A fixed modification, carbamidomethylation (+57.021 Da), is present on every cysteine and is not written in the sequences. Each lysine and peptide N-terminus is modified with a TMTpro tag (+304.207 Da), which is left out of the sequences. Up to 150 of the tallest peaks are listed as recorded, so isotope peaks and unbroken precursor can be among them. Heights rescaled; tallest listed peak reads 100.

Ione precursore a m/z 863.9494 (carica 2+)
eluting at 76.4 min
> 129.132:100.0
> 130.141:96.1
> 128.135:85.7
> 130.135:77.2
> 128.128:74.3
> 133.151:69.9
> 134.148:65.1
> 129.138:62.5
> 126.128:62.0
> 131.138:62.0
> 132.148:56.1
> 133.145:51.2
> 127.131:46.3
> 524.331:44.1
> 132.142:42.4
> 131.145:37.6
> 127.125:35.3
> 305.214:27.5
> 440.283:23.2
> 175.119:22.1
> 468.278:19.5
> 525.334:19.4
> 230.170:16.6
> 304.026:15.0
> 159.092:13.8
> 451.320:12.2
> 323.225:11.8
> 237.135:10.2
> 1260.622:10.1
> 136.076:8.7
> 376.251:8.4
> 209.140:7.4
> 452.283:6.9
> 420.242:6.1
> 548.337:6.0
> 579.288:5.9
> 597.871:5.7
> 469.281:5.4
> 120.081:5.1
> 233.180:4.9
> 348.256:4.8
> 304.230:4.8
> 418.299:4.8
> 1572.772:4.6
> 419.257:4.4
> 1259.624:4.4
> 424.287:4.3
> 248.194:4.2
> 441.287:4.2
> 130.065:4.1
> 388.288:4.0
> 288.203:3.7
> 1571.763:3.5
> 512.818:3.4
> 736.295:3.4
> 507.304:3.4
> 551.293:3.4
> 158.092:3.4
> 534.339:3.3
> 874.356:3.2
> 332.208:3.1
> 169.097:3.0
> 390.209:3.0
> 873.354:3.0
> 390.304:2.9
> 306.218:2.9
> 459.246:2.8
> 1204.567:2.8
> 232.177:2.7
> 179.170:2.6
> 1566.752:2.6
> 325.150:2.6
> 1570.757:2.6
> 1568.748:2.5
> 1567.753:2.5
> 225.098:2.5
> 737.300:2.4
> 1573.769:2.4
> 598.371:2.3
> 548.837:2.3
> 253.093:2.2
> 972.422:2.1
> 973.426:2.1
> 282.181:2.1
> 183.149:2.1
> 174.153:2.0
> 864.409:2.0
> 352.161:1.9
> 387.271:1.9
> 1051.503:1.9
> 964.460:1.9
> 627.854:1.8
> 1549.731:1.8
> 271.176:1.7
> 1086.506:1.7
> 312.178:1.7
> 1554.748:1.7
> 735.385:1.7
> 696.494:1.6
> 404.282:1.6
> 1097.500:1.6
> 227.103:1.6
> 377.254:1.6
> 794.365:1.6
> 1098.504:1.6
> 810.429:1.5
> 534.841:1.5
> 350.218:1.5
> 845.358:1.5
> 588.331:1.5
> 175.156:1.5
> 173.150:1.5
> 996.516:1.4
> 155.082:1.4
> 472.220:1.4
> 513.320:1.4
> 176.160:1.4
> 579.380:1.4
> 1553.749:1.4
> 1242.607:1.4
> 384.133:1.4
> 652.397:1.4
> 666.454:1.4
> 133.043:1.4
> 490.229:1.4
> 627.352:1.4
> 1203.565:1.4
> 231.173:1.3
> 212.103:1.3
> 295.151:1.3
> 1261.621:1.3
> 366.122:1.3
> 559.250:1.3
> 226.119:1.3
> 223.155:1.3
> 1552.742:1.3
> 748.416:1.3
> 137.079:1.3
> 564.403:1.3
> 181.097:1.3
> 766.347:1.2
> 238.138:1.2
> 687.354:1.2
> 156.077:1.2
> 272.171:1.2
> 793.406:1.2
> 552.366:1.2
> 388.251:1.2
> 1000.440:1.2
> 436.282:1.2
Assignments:
- y1 +R, 175.119
- y2 +L, 288.203
- y3 +V, 387.271
- y4 +H, 524.331
- y11, 1259.624
- b1 +Y, 468.278
- b5, 810.429
- b8 +FMD, 1203.565
- y1-NH3, 158.092
- y2-NH3, 271.176
- y4-NH3, 507.304
- y11-NH3, 1242.607
- a1, 440.283
- internal-HVL, 350.218
- internal-DHV, 352.161
- internal-MDH, 384.133
- internal-PGSTF, 490.229
- Imm-F, 120.081
- Imm-Y, 136.076
- intact tag, 305.214
- reporter ion, 126.128
- reporter ion, 127.125
- reporter ion, 127.131
- reporter ion, 128.128
- reporter ion, 128.135
- reporter ion, 129.132
- reporter ion, 129.138
- reporter ion, 130.135
- reporter ion, 130.141
- reporter ion, 131.138
- reporter ion, 131.145
- reporter ion, 132.142
- reporter ion, 132.148
- reporter ion, 133.145
- reporter ion, 133.151
- reporter ion, 134.148
- Imm-Y isotope, 137.079
- intact tag isotope, 306.218
- a1 isotope, 441.287
- b1 isotope, 469.281
- y4 isotope, 525.334
Likeliest peptide: YPGSTFMDHVLR
Conf.: confident, 99%
Modifications: only the fixed ones
Molecular formula: C72[13C]7H120N18[15N]2O21S
Monoisotopic mass: 1725.8833 Da
Error: +0.5 ppm
Protein match: ATP-citrate synthase (Acly, P16638)
Position in protein: 691-702
Measured neutral mass: 1725.884 Da

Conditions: In terms of species, the sample is from Rattus norvegicus. Conditions of this sample: strain: Wistar (RjHan:WI), male; material: liver; fraction: 1. The proteins were cleaved with trypsin. Fragmentation was carried out by HCD, with Q Exactive HF as the instrument.